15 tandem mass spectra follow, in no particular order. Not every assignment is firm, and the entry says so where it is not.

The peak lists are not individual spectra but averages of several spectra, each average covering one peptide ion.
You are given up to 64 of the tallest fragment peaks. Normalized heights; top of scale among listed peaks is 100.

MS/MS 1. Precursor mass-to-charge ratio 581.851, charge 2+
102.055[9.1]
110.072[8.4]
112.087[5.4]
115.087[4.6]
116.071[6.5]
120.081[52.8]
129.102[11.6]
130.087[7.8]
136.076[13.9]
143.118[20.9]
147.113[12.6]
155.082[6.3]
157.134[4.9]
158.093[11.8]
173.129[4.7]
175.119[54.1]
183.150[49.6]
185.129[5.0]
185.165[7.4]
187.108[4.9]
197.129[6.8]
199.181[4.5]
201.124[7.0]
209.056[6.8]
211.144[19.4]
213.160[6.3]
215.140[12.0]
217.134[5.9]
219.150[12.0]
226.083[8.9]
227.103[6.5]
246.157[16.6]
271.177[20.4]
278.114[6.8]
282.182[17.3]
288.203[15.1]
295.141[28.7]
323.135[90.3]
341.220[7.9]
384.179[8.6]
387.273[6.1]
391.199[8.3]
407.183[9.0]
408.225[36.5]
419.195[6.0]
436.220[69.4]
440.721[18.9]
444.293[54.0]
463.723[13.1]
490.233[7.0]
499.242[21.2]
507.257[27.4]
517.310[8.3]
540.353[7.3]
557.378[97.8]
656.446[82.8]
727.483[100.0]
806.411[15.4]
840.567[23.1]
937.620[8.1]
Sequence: Q(-17.03)NPLAVLGVLR
Est. probability: 0.99
Order not shown by the fragments: Q1-N2
Interpreted peaks: 112.087 [immonium R-17], 157.134 [internal-LA-28], 158.093 [y1-17], 175.119 [y1], 183.150 [internal-PL-28], 185.129 [internal-LA], 185.165 [internal-VL-28], 209.056 [b2-17], 211.144 [internal-PL], 213.160 [internal-VL], 226.083 [b2], 271.177 [y2-17], 282.182 [internal-PLA], 288.203 [y2], 295.141 [a3], 323.135 [b3], 341.220 [internal-AVLG], 387.273 [y3], 408.225 [a4], 419.195 [b4-17], 436.220 [b4], 444.293 [y4], 490.233 [b5-17], 507.257 [b5], 540.353 [y5-17], 557.378 [y5], 656.446 [y6], 727.483 [y7], 840.567 [y8], 937.620 [y9]

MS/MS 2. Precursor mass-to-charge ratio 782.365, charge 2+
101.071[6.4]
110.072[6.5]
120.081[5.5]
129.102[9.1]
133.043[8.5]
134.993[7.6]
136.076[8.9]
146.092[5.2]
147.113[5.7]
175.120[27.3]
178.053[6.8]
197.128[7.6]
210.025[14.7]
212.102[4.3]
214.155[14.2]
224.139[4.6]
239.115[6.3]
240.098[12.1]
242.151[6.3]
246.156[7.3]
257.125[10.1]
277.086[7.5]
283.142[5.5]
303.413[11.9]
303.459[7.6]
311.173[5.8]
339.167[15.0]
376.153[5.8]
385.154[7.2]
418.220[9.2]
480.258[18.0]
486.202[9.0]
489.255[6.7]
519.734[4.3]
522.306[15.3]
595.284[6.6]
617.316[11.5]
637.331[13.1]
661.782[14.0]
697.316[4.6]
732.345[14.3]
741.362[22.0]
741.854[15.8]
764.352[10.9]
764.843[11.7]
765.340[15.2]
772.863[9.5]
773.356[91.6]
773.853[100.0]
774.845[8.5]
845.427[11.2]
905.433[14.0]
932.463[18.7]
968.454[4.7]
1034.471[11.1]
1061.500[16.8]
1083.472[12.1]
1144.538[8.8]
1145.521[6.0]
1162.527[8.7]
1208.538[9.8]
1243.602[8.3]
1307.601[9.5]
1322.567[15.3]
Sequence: QQVM(+15.99)ESLDQAGWR
Est. probability: 0.99
Order not shown by the fragments: G11-W12
Interpreted peaks: 101.071 [a1], 175.120 [y1], 239.115 [b2-18], 240.098 [b2-17], 257.125 [b2], 277.086 [internal-M(+15.99)E], 339.167 [b3-17], 376.153 [internal-VM(+15.99)E], 418.220 [y3], 486.202 [b4-17], 489.255 [y4], 617.316 [y5], 732.345 [y6], 773.356 [precursor-18(2+)], 773.853 [precursor-17(2+)], 845.427 [y7], 932.463 [y8], 1061.500 [y9], 1144.538 [y10-64], 1208.538 [y10], 1243.602 [y11-64], 1307.601 [y11]

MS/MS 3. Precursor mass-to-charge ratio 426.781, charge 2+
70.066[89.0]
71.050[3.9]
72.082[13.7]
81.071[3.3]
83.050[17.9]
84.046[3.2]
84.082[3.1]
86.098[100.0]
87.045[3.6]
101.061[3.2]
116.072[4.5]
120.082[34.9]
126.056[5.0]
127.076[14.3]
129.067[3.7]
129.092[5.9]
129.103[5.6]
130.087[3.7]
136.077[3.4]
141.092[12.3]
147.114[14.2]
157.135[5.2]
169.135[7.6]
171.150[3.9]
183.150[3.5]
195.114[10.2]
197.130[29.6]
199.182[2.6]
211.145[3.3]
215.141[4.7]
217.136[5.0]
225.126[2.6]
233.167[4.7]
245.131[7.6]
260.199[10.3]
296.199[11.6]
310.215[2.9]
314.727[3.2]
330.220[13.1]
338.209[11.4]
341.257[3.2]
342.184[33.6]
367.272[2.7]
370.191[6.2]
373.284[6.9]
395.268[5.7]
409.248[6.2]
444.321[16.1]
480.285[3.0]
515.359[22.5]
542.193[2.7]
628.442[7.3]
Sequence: Q(-17.03)ILAALIK
Est. probability: 0.99
Order not shown by the fragments: Q1-I2
Interpreted peaks: 84.046 [a1], 84.082 [immonium K-17], 86.098 [immonium L/I], 129.103 [y1-18], 130.087 [y1-17], 147.114 [y1], 197.130 [a2], 225.126 [b2], 260.199 [y2], 310.215 [a3], 314.727 [y6(2+)], 338.209 [b3], 373.284 [y3], 409.248 [b4], 444.321 [y4], 480.285 [b5], 515.359 [y5], 628.442 [y6]

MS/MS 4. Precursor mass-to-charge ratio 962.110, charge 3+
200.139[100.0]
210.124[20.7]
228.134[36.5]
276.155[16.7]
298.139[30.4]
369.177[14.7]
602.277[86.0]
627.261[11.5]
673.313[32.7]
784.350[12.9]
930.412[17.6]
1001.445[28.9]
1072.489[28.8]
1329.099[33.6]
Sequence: QVPAEAEEMGGEKVEEVAAEQAPNDEK
Est. probability: 0.90
Order not shown by the fragments: Q1-V2, P3-V17, E20-Q21, P23-D25, E26-K27
Interpreted peaks: 200.139 [a2], 210.124 [b2-18], 228.134 [b2], 276.155 [y2], 298.139 [internal-PAE], 369.177 [internal-PAEA], 602.277 [y5], 627.261 [internal-PAEAEE], 673.313 [y6], 784.350 [y7-17], 930.412 [y8], 1001.445 [y9], 1072.489 [y10], 1329.099 [y25(2+)]

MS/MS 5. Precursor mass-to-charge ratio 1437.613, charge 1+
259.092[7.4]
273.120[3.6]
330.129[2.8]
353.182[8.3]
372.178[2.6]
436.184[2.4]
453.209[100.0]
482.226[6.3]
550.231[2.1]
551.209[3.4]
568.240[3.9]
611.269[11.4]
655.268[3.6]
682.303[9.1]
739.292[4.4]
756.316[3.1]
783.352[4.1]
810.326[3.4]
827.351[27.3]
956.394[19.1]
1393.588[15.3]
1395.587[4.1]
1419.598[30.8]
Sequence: Q(-17.03)QIEEATSDYDR
Est. probability: 0.99
Order not shown by the fragments: Q1-I3, Y10-R12
Interpreted peaks: 259.092 [internal-EE], 330.129 [internal-EEA], 353.182 [b3], 372.178 [internal-IEE], 453.209 [y3], 482.226 [b4], 550.231 [y4-18], 568.240 [y4], 611.269 [b5], 655.268 [y5], 682.303 [b6], 739.292 [y6-17], 756.316 [y6], 783.352 [b7], 810.326 [y7-17], 827.351 [y7], 956.394 [y8], 1419.598 [precursor-18]

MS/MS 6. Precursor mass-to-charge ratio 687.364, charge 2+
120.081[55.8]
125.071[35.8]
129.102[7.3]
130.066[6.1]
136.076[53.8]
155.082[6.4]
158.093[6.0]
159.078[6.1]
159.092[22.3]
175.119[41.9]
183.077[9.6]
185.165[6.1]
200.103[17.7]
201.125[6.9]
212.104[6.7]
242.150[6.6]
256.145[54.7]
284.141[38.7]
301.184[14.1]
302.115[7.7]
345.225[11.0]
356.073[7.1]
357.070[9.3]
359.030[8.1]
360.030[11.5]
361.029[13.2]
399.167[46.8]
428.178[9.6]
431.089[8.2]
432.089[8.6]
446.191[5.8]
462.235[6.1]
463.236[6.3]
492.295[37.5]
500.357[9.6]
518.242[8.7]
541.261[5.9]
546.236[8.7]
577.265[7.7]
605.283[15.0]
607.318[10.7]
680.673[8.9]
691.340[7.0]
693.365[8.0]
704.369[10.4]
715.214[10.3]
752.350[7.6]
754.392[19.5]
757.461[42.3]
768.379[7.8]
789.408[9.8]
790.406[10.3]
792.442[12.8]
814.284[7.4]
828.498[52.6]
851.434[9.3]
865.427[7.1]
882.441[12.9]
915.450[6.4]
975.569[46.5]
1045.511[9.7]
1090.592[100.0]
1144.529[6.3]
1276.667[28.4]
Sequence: PWDFAAGELLVR
Est. probability: 0.99
Order not shown by the fragments: A6-E8, L9-V11
Interpreted peaks: 120.081 [immonium F], 158.093 [y1-17], 159.092 [immonium W], 175.119 [y1], 200.103 [internal-AAG], 256.145 [a2], 284.141 [b2], 302.115 [internal-WD], 399.167 [b3], 500.357 [y4], 518.242 [a4], 546.236 [b4], 757.461 [y7], 828.498 [y8], 975.569 [y9], 1090.592 [y10], 1276.667 [y11]

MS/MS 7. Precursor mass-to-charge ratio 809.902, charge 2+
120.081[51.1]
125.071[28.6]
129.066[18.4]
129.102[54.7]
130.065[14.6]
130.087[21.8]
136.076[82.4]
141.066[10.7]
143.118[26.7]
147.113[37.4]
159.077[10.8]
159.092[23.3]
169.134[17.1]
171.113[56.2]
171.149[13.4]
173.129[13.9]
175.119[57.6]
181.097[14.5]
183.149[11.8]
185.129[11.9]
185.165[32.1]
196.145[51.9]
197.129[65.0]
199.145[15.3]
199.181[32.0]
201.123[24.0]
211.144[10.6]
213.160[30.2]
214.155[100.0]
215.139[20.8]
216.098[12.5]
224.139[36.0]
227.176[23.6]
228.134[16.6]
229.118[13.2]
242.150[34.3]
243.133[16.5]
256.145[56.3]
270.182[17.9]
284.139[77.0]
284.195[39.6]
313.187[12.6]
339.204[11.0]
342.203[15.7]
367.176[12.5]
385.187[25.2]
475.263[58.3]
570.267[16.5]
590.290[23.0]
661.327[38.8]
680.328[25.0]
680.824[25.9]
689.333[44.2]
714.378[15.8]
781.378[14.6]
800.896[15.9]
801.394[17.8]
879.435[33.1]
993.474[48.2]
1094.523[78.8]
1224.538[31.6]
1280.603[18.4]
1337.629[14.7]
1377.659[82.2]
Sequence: QLPWTNAFADAQTR
Est. probability: 0.99
Order not shown by the fragments: Q1-L2, A7-F8, A11-T13
Interpreted peaks: 120.081 [immonium F], 159.092 [immonium W], 175.119 [y1], 183.149 [internal-LP-28], 211.144 [internal-LP], 214.155 [a2], 216.098 [internal-TN], 224.139 [b2-18], 242.150 [b2], 256.145 [internal-PW-28], 284.139 [internal-PW], 339.204 [b3], 367.176 [internal-PWT-18], 385.187 [internal-PWT], 475.263 [y4], 570.267 [internal-PWTNA], 590.290 [y5], 661.327 [y6], 680.328 [y12-18(2+)], 680.824 [y12-17(2+)], 689.333 [y12(2+)], 800.896 [precursor-18(2+)], 801.394 [precursor-17(2+)], 879.435 [y8], 993.474 [y9], 1094.523 [y10], 1280.603 [y11], 1377.659 [y12]

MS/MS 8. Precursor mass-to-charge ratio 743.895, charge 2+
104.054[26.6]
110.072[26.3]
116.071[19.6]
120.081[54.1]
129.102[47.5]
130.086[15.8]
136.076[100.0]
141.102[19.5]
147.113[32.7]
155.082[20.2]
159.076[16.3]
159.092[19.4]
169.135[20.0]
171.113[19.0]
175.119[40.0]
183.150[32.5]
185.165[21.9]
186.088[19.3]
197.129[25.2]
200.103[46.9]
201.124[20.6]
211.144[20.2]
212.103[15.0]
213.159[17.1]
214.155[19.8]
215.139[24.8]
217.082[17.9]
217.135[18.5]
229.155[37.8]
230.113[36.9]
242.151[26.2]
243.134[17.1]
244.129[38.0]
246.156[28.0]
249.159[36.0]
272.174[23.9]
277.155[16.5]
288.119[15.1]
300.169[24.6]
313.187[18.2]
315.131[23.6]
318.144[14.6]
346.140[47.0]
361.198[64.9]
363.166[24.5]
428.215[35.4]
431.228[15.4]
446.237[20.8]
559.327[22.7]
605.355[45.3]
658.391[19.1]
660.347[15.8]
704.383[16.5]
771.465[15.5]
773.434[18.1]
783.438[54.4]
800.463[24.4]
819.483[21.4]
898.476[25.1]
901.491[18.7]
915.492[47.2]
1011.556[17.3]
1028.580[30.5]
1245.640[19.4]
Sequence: QLAC(+57.02)LQLLADWR
Est. probability: 0.99
Order not shown by the fragments: Q1-L2, C4-L5, L8-A9
Interpreted peaks: 159.092 [immonium W], 175.119 [y1], 214.155 [a2], 242.151 [b2], 313.187 [b3], 361.198 [y2], 660.347 [y5], 773.434 [y6], 901.491 [y7], 1011.556 [b9], 1245.640 [y10]

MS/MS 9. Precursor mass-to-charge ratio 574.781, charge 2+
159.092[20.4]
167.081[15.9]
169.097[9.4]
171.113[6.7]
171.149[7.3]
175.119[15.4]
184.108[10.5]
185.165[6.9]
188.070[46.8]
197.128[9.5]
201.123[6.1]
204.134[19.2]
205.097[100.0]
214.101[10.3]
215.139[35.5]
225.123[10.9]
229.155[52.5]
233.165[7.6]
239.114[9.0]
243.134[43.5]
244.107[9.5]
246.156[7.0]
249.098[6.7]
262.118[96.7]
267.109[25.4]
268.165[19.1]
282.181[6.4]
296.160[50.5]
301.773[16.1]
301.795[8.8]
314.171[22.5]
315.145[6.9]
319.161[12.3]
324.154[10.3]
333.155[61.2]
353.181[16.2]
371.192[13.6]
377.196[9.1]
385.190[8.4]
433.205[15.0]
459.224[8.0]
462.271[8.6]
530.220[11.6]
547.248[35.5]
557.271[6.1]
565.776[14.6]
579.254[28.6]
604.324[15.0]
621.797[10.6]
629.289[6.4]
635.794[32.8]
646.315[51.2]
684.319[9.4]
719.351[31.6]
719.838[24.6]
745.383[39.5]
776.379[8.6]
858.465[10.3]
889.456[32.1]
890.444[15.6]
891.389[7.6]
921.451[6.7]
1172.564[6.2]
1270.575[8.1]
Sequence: QMGIDNLMAR
Est. probability: 0.90
Order not shown by the fragments: Q1-M2, G3-I4, N6-L7
Interpreted peaks: 175.119 [y1], 246.156 [y2], 377.196 [y3], 565.776 [precursor-18(2+)], 604.324 [y5], 719.351 [y6], 889.456 [y8], 890.444 [y8 13C]

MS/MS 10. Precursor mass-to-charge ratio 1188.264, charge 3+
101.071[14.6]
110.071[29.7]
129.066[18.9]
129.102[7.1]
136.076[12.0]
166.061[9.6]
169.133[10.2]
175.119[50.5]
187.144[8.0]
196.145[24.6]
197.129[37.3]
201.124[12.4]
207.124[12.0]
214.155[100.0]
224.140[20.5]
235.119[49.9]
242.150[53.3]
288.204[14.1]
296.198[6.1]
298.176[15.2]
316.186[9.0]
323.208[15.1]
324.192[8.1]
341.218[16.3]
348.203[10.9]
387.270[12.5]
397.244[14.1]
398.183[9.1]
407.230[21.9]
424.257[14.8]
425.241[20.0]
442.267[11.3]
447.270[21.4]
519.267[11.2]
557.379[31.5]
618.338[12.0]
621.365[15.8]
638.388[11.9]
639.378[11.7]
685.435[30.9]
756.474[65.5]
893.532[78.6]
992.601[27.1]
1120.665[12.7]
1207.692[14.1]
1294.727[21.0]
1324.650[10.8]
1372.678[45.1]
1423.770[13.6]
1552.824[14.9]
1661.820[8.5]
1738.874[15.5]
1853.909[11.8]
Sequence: QIVTLTYPHIGN(+0.98)VGTNDADEESSQVHAQGLVIR
Est. probability: 0.50
Also possible: QIVTLTYPHIGNVGTN(+0.98)DADEESSQVHAQGLVIR (0.45)
Interpreted peaks (best match): 101.071 [a1], 110.071 [immonium H], 136.076 [immonium Y], 175.119 [y1], 201.124 [internal-VT], 207.124 [internal-PH-28], 214.155 [a2], 224.140 [b2-18], 235.119 [internal-PH], 242.150 [b2], 288.204 [y2], 298.176 [internal-TLT-18], 316.186 [internal-TLT], 323.208 [b3-18], 324.192 [b3-17], 341.218 [b3], 348.203 [internal-PHI], 387.270 [y3], 398.183 [internal-YPH], 424.257 [b4-18], 425.241 [b4-17], 442.267 [b4], 447.270 [y8(2+)], 557.379 [y5], 638.388 [b6-18], 639.378 [b6-17], 685.435 [y6], 756.474 [y7], 893.532 [y8], 992.601 [y9], 1120.665 [y10], 1207.692 [y11], 1294.727 [y12], 1372.678 [y26(2+)], 1423.770 [y13], 1552.824 [y14], 1738.874 [y16], 1853.909 [y17]

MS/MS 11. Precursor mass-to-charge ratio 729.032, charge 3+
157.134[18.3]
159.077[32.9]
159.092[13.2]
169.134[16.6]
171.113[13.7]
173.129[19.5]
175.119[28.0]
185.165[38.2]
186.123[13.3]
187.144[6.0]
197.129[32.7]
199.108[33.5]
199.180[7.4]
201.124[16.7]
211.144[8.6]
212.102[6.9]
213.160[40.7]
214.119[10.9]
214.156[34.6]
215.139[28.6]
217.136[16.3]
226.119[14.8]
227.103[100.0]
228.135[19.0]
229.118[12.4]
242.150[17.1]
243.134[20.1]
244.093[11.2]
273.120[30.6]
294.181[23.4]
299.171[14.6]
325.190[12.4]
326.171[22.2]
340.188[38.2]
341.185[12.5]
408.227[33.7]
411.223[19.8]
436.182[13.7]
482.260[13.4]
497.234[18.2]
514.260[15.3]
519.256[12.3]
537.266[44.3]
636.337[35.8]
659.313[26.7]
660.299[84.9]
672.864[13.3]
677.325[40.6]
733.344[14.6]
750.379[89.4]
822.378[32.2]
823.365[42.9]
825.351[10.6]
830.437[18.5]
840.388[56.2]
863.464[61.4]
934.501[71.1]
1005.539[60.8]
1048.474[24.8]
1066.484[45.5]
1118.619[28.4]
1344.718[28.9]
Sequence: QITGN(+0.98)YYPELAALNVENFK
Est. probability: 0.99
Order not shown by the fragments: Q1-I2, T3-Y7, P8-E9, F18-K19
Interpreted peaks: 159.077 [internal-TG], 186.123 [internal-NV-28], 187.144 [internal-IT-28], 197.129 [internal-IT-18], 199.108 [internal-PE-28], 201.124 [internal-VE-28], 214.119 [internal-NV], 214.156 [a2], 215.139 [internal-IT], 227.103 [internal-PE], 228.135 [internal-LN], 229.118 [internal-VE], 242.150 [b2], 243.134 [internal-EL], 244.093 [internal-EN], 294.181 [y2], 299.171 [internal-ALN], 325.190 [b3-18], 326.171 [b3-17], 340.188 [internal-PEL], 341.185 [internal-PEL 13C], 408.227 [y3], 411.223 [internal-PELA], 482.260 [internal-PELAA], 497.234 [b5-18], 519.256 [y4-18], 537.266 [y4], 636.337 [y5], 660.299 [b6-18], 672.864 [y12(2+)], 750.379 [y6], 823.365 [b7-18], 863.464 [y7], 934.501 [y8], 1005.539 [y9], 1118.619 [y10], 1344.718 [y12]

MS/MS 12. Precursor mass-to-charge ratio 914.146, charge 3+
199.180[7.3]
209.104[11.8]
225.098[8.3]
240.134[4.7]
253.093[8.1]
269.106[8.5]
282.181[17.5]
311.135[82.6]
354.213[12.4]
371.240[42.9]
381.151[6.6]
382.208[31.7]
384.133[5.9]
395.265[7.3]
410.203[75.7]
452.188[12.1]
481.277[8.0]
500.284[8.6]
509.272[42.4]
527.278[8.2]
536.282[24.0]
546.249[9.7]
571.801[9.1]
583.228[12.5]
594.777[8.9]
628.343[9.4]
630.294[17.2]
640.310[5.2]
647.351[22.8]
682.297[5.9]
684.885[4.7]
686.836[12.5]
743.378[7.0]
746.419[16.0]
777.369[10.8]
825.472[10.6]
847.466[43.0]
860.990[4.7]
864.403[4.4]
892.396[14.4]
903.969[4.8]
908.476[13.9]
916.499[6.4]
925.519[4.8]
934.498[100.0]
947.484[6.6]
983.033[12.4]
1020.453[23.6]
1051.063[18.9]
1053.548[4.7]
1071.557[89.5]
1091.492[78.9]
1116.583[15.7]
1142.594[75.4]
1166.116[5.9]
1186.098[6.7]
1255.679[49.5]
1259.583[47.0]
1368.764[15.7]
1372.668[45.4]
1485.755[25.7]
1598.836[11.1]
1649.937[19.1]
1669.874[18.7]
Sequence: Q(-17.03)AQVVMHDQAPALIIAHSTVFEPVR
Est. probability: 0.99
Order not shown by the fragments: Q1-Q3, P23-R25
Interpreted peaks: 209.104 [internal-AH], 225.098 [internal-HS], 240.134 [internal-APA], 253.093 [internal-HD], 269.106 [internal-MH], 282.181 [internal-PAL], 311.135 [b3], 354.213 [y3-17], 371.240 [y3], 381.151 [internal-HDQ], 382.208 [a4], 384.133 [internal-MHD], 395.265 [internal-PALI], 410.203 [b4], 452.188 [internal-HDQA], 481.277 [a5], 500.284 [y4], 509.272 [b5], 527.278 [y9-18(2+)], 536.282 [y9(2+)], 546.249 [b10(2+)], 571.801 [y10(2+)], 594.777 [b11(2+)], 628.343 [y11(2+)], 630.294 [b12(2+)], 640.310 [b6], 647.351 [y5], 684.885 [y12(2+)], 686.836 [b13(2+)], 743.378 [b14(2+)], 746.419 [y6], 777.369 [b7], 825.472 [y15(2+)], 847.466 [y7], 860.990 [y16(2+)], 864.403 [a8], 892.396 [b8], 903.969 [b17(2+)], 908.476 [precursor-17(3+)], 934.498 [y8], 947.484 [b18(2+)], 1020.453 [b9], 1051.063 [y19(2+)], 1053.548 [y9-18], 1071.557 [y9], 1091.492 [b10], 1116.583 [y20(2+)], 1142.594 [y10], 1166.116 [y21(2+)], 1255.679 [y11], 1259.583 [b12], 1368.764 [y12], 1372.668 [b13], 1485.755 [b14], 1598.836 [b15], 1649.937 [y15], 1669.874 [b16]

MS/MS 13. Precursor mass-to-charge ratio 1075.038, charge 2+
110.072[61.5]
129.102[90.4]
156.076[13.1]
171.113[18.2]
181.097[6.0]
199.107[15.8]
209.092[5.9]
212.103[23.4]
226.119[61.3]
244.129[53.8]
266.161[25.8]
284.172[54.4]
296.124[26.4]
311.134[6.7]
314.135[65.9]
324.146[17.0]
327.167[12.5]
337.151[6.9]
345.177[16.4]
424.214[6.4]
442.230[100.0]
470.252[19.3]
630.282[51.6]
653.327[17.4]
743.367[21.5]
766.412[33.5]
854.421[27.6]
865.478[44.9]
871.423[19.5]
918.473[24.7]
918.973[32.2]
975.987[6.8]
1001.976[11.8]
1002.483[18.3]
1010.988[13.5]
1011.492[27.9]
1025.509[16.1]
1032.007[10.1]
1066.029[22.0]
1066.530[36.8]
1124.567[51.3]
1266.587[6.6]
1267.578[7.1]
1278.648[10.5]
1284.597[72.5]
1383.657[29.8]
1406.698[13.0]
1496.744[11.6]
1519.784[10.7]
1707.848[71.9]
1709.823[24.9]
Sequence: PTDKPNLVC(+57.02)GPVQIC(+57.02)WHK
Est. probability: 0.99
Order not shown by the fragments: P1-T2, P5-N6, G10-V12
Interpreted peaks: 110.072 [immonium H], 129.102 [y1-18], 171.113 [a2], 181.097 [b2-18], 199.107 [b2], 212.103 [internal-PN], 244.129 [internal-DK], 266.161 [y2-18], 284.172 [y2], 296.124 [b3-18], 314.135 [b3], 324.146 [internal-WH], 327.167 [internal-TDK-18], 345.177 [internal-TDK], 424.214 [b4-18], 442.230 [b4], 470.252 [y3], 630.282 [y4], 653.327 [b6], 743.367 [y5], 766.412 [b7], 854.421 [y14(2+)], 865.478 [b8], 871.423 [y6], 918.473 [y15(2+)], 918.973 [y15(2+) 13C], 975.987 [y16(2+)], 1001.976 [b17(2+)], 1002.483 [b17(2+) 13C], 1025.509 [b9], 1066.029 [precursor-18(2+)], 1066.530 [precursor-17(2+)], 1124.567 [y9], 1267.578 [y10-17], 1278.648 [b12], 1284.597 [y10], 1383.657 [y11], 1406.698 [b13], 1496.744 [y12], 1519.784 [b14], 1707.848 [y14]

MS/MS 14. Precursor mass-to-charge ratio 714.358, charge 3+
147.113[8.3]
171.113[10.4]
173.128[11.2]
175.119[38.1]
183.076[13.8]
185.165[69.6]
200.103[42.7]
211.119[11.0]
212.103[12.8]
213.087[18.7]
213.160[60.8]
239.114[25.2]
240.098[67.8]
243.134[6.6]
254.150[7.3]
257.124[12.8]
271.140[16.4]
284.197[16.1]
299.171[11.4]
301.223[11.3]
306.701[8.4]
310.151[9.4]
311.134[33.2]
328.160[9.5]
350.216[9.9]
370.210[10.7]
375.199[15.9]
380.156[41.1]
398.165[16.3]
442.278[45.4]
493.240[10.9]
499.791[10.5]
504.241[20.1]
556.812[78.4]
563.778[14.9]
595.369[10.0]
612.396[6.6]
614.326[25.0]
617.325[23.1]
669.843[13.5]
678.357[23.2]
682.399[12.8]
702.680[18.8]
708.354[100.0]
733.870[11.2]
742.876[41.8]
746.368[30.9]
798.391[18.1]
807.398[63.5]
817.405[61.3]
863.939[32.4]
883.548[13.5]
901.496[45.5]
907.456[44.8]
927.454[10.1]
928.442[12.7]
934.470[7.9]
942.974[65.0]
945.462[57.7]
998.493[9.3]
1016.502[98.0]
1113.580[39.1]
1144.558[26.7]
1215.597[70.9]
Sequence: QQASLEEQN(+0.98)NDALSPAIRR
Est. probability: 0.85
Also possible: QQASLEEQNN(+0.98)DALSPAIRR (0.10)
Order not shown by the fragments: A12-L13, P15-R18
Interpreted peaks (best match): 175.119 [y1], 200.103 [internal-QA], 239.114 [b2-18], 240.098 [b2-17], 243.134 [internal-LE], 257.124 [b2], 306.701 [y5(2+)], 310.151 [b3-18], 311.134 [b3-17], 328.160 [b3], 350.216 [y6(2+)], 398.165 [b4-17], 442.278 [y8(2+)], 499.791 [y9(2+)], 556.812 [y10(2+)], 595.369 [y5-17], 612.396 [y5], 614.326 [y11(2+)], 669.843 [y12-17(2+)], 678.357 [y12(2+)], 682.399 [y6-17], 708.354 [precursor-18(3+)], 733.870 [y13-18(2+)], 742.876 [y13(2+)], 798.391 [y14-18(2+)], 807.398 [y14(2+)], 863.939 [y15(2+)], 883.548 [y8], 907.456 [y16(2+)], 934.470 [y17-17(2+)], 942.974 [y17(2+)], 998.493 [y18-17(2+)]

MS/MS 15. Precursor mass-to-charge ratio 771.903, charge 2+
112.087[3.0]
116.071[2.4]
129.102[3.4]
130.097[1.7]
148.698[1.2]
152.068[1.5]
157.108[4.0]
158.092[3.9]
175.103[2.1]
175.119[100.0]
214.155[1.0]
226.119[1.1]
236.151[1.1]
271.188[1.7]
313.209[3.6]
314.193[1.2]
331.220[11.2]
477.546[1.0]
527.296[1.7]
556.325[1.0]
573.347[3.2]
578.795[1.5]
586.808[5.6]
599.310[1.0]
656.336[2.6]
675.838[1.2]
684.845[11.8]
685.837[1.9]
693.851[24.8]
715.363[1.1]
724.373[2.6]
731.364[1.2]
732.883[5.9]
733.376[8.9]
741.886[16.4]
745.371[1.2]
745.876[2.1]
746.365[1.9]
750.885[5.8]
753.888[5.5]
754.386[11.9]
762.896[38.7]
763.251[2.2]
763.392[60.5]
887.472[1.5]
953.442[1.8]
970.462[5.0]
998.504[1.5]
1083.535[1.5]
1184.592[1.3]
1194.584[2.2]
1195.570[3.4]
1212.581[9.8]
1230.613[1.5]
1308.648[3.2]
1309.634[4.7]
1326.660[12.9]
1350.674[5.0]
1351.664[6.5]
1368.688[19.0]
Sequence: QLERENAELERR
Est. probability: 0.99
Order not shown by the fragments: Q1-E3, N6-E8
Interpreted peaks: 112.087 [immonium R-17], 157.108 [y1-18], 158.092 [y1-17], 175.119 [y1], 214.155 [a2], 313.209 [y2-18], 314.193 [y2-17], 331.220 [y2], 527.296 [b4], 556.325 [y4-17], 573.347 [y4], 586.808 [y9(2+)], 656.336 [b5], 675.838 [b11-18(2+)], 684.845 [b11(2+)], 762.896 [precursor-18(2+)], 763.392 [precursor-17(2+)], 887.472 [y7], 953.442 [b8-17], 970.462 [b8], 998.504 [y8-18], 1083.535 [b9], 1184.592 [a10], 1194.584 [b10-18], 1195.570 [b10-17], 1212.581 [b10], 1350.674 [b11-18], 1351.664 [b11-17], 1368.688 [b11]

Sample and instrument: Species of origin: Escherichia coli. Precursors were fragmented using HCD.